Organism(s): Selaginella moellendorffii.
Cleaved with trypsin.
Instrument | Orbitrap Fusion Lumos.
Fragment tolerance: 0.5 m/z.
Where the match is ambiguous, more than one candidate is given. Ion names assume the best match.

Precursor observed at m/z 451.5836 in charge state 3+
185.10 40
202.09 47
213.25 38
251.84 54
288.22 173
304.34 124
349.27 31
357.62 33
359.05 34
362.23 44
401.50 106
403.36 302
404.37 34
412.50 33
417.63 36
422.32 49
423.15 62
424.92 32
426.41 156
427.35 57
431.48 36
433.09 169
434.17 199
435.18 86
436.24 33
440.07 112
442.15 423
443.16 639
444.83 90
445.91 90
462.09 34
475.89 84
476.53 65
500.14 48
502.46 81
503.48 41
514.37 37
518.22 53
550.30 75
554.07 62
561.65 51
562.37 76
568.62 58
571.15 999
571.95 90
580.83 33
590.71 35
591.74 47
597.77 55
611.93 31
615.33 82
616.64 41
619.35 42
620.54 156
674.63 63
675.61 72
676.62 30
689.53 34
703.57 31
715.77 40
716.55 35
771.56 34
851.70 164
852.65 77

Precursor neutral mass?
1351.729 Da, obtained as 3 × (m/z − 1.00728).

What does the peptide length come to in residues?
The peptide is 12 residues long.

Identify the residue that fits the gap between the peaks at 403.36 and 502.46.
gap=99.10; residue=valine (V); residue mass=99.07

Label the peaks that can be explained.
* 304.34 = y2 +ER
* 403.36 = y3 +V
* 502.46 = y4 +V
* 514.37 = y9²⁺
* 571.15 = y10²⁺ +L
* 620.54 = y11²⁺ +V
* 213.25 = b2 +LV
* 851.70 = b8
* 426.41 = b8²⁺
* 475.89 = b9²⁺ +V
* 404.37 = y3 isotope
* 852.65 = b8 isotope

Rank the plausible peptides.
  LVLHMAGEVVER | 99%

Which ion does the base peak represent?
That peak, m/z 571.15, is y10²⁺: the last 10 residues (LHMAGEVVER), charge 2+.

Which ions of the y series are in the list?
y2, y3, y4, y9, y10 and y11.